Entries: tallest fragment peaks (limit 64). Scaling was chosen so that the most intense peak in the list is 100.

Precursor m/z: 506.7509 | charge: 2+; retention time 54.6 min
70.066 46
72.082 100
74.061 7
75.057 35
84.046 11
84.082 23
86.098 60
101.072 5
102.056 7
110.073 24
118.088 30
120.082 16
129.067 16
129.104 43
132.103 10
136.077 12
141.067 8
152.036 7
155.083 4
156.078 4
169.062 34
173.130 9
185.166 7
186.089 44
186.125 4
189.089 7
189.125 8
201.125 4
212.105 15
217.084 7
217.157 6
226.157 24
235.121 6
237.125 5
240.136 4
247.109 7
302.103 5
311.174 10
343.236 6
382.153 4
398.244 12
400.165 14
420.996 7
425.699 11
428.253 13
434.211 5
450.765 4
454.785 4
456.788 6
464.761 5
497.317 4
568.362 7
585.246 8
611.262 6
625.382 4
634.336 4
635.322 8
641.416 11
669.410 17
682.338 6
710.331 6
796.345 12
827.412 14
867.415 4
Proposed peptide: GQFDHPNVV, firm, 99%
Modified residues: none | Chemical formula: C45H65N13O14 | Intensity explained: 44% | Cleavages seen: 4 of 8 | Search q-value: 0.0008 | Protein's organism: Homo sapiens | Observed mass: 1011.487 Da
Peak labels:
70.066 46 Imm-P
72.082 100 Imm-V
74.061 7 ?
75.057 35 ?
84.046 11 Imm-Q-NH3
84.082 23 ?
86.098 60 ?
101.072 5 Imm-Q
102.056 7 ?
110.073 24 Imm-H
118.088 30 y1
120.082 16 Imm-F
129.067 16 ?
129.104 43 ?
132.103 10 ?
136.077 12 ?
141.067 8 ?
152.036 7 ?
155.083 4 ?
156.078 4 ?
169.062 34 b2-NH3
173.130 9 ?
185.166 7 ?
186.089 44 b2
186.125 4 ?
189.089 7 ?
189.125 8 ?
201.125 4 ?
212.105 15 ?
217.084 7 ?
217.157 6 y2
226.157 24 ?
235.121 6 ?
237.125 5 ?
240.136 4 ?
247.109 7 ?
302.103 5 ?
311.174 10 internal PNV
343.236 6 ?
382.153 4 ?
398.244 12 ?
400.165 14 internal FDH
420.996 7 ?
425.699 11 ?
428.253 13 y4
434.211 5 ?
450.765 4 ?
454.785 4 ?
456.788 6 ?
464.761 5 ?
497.317 4 ?
568.362 7 ?
585.246 8 b5
611.262 6 ?
625.382 4 ?
634.336 4 ?
635.322 8 ?
641.416 11 ?
669.410 17 ?
682.338 6 ?
710.331 6 ?
796.345 12 b7
827.412 14 y7
867.415 4 ?

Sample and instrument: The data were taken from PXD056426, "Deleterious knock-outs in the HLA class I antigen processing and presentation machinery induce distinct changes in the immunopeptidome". Organism of origin: Homo sapiens. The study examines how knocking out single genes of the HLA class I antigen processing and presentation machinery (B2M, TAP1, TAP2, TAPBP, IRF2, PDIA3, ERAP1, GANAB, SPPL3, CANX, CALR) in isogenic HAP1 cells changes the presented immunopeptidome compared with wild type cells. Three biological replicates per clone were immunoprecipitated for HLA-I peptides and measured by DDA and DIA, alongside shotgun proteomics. Conditions of this sample: strain: HAP1; material: cultured cells; extract: HLA class I immunopeptides (W6/32 immunoprecipitation). Data were acquired on peptides that had not been treated with a protease. MS2 spectra: HCD, acquired on Q Exactive HF.